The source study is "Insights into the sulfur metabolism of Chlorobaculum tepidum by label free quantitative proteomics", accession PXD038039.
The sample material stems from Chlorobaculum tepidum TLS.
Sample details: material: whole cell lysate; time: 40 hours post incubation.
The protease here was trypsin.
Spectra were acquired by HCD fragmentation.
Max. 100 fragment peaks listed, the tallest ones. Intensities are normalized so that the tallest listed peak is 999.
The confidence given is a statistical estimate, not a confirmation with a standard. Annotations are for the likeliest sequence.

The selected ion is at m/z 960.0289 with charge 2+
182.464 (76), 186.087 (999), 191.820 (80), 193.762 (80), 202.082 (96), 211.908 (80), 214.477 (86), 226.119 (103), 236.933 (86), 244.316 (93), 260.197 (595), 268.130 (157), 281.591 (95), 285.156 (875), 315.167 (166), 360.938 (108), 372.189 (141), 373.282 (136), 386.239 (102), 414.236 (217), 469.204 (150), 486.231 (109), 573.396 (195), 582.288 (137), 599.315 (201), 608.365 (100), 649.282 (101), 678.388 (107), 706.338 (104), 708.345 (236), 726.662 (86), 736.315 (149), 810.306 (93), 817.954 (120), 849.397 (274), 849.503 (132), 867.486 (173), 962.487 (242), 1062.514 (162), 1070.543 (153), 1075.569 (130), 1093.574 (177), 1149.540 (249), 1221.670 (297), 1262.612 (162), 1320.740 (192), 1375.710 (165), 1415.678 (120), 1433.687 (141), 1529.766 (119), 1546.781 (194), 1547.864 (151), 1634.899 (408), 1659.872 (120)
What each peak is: 186.09: b2; 202.08: int. SGG; 260.20: y2; 268.13: b3-NH3; 285.16: b3; 315.17: int. AVSG; 372.19: b4; 373.28: y3; 469.20: b6-NH3; 486.23: b6; 573.40: y5; 582.29: b7-NH3; 599.32: b7; 708.35: b14-H2O(2+); 817.95: y15(2+); 849.50: y7; 867.49: y16(2+); 1070.54: b11; 1075.57: y9-H2O; 1093.57: y9; 1221.67: y10; 1320.74: y11; 1415.68: b14-H2O; 1433.69: b14; 1546.78: b15; 1547.86: y14; 1634.90: y15; 1659.87: b16
First choice: NAVSGGLVKEDFESLILK, high
Modified residues: none; Chemical formula: C86H143N21O28; Calculated mass: 1918.0411 Da; Matched intensity: 67%; Cleavages seen: 12 of 17; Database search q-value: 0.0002; From protein: Thiol:disulfide interchange protein, thioredoxin family (CT1023, Q8KDM3); Residues: 160-177; Measured neutral mass: 1918.043 Da